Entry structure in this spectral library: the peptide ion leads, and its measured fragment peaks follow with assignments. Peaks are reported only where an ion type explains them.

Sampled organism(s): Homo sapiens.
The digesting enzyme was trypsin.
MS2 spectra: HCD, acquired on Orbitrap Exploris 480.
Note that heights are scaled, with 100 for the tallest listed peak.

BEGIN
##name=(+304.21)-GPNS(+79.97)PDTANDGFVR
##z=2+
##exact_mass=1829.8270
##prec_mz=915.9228
mz 112.087 intens 3 [immonium R-NH3]
mz 120.081 intens 3 [immonium F]
mz 175.119 intens 22 [y1]
mz 257.161 intens 6 [y2-NH3]
mz 305.214 intens 17 [intact tag]
mz 334.242 intens 4 [a1]
mz 362.236 intens 25 [b1]
mz 478.277 intens 100 [y4]
mz 573.331 intens 16 [b3]
mz 593.302 intens 3 [y5]
mz 642.353 intens 44 [b4-H3PO4]
mz 707.347 intens 7 [y6]
mz 778.387 intens 8 [y7]
mz 854.439 intens 8 [b6-H3PO4]
mz 861.420 intens 6 [y8-H2O]
mz 862.410 intens 3 [y8-NH3]
mz 866.932 intens 67 [precursor-H3PO4++]
mz 879.432 intens 50 [y8]
mz 955.482 intens 4 [b7-H3PO4]
mz 994.469 intens 4 [y9]
mz 1073.503 intens 8 [y10-H2O]
mz 1091.513 intens 58 [y10]
mz 1160.527 intens 11 [y11-H3PO4]
mz 1255.591 intens 6 [b10-H3PO4]
mz 1371.632 intens 7 [y13-H3PO4]
END
Confidence in the match: 0.99

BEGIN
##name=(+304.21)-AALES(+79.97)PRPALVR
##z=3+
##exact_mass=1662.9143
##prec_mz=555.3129
mz 112.087 intens 7 [immonium R-NH3]
mz 158.093 intens 7 [y1-NH3]
mz 169.097 intens 4 [internal PA]
mz 175.119 intens 56 [y1]
mz 254.161 intens 9 [internal PR]
mz 257.161 intens 5 [y2-NH3]
mz 274.187 intens 3 [y2]
mz 278.185 intens 4 [y5++]
mz 282.181 intens 4 [internal PAL]
mz 305.215 intens 6 [intact tag]
mz 348.257 intens 3 [a1]
mz 376.252 intens 14 [b1]
mz 387.271 intens 3 [y3]
mz 396.249 intens 7 [y7-NH3++]
mz 404.761 intens 92 [y7++]
mz 419.295 intens 3 [a2]
mz 439.272 intens 12 [y8-H3PO4++]
mz 447.289 intens 27 [b2]
mz 458.308 intens 5 [y4]
mz 503.793 intens 5 [y9-H3PO4++]
mz 506.298 intens 7 [b7-H3PO4++]
mz 522.653 intens 100 [precursor-H3PO4+++]
mz 532.384 intens 3 [a3]
mz 535.336 intens 7 [internal PRPAL]
mz 538.336 intens 5 [y5-NH3]
mz 560.375 intens 19 [b3]
mz 590.345 intens 10 [b9-H3PO4++]
mz 595.855 intens 6 [y11-H3PO4++]
mz 634.403 intens 6 [internal PRPALV]
mz 646.886 intens 16 [b10-H3PO4++]
mz 689.415 intens 10 [b4]
mz 696.416 intens 9 [b11-H3PO4++]
mz 758.437 intens 31 [b5-H3PO4]
mz 791.489 intens 9 [y7-NH3]
mz 808.517 intens 4 [y7]
mz 877.538 intens 3 [y8-H3PO4]
mz 1006.579 intens 3 [y9-H3PO4]
END
Confidence in the match: 0.99